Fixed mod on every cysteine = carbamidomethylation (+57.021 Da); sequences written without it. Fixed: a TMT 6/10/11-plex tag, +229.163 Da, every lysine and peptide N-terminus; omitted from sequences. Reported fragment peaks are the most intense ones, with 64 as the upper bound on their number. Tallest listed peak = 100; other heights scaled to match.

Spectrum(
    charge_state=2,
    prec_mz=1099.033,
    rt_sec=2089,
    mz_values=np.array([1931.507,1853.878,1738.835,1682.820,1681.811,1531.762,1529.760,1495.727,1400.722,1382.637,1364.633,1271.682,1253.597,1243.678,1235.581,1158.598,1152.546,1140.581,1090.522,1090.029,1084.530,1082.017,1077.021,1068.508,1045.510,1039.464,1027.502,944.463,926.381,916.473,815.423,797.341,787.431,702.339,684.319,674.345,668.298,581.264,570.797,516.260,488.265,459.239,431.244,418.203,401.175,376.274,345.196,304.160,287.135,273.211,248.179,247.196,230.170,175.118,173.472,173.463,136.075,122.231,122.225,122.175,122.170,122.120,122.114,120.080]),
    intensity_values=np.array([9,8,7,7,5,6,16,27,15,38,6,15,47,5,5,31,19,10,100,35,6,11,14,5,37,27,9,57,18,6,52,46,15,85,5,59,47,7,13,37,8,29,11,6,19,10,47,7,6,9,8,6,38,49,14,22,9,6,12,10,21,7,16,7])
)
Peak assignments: 136.075 = imm Y; 175.118 = y1; 230.170 = intact tag; 287.135 = y2-NH3; 304.160 = y2; 345.196 = b1; 401.175 = y3-NH3; 418.203 = y3; 431.244 = a2; 459.239 = b2; 488.265 = a3; 516.260 = b3; 581.264 = y4; 668.298 = y5; 674.345 = a4; 702.339 = b4; 787.431 = a5; 797.341 = y6; 815.423 = b5; 916.473 = a6; 926.381 = y7; 944.463 = b6; 1027.502 = b7-H2O; 1039.464 = y8; 1045.510 = b7; 1090.029 = precursor-H2O^2; 1090.522 = precursor-NH3^2; 1140.581 = b8-H2O; 1152.546 = y9; 1158.598 = b8; 1235.581 = y10-H2O; 1243.678 = a9; 1253.597 = y10; 1271.682 = b9; 1364.633 = y11-H2O; 1382.637 = y11; 1400.722 = b10; 1495.727 = y12; 1529.760 = b11; 1681.811 = y13; 1682.820 = y13 M+1; 1738.835 = y14
Matches: {"DNGWIETLLEESYNER": 0.99}
Molecular formula: C93[13C]4H146N23[15N]O34 | Monoisotopic mass: 2196.0538 Da | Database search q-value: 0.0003 | Protein's organism: Chaetomium thermophilum | Precursor neutral mass: 2196.051 Da | Order not fixed by the main ion series: none

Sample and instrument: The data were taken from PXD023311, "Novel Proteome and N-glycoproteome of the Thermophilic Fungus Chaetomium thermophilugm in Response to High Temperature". Biological source: Thermochaetoides thermophila. Sample details: strain: CGMCC 3.17990; material: mycelium; medium: CCM medium; time: 3 days growth; temperature: 30, 50 and 55 °C mixed in one TMT set; fraction: 6. The digest was prepared with trypsin. The instrument was Q Exactive Plus, and the fragmentation method was HCD.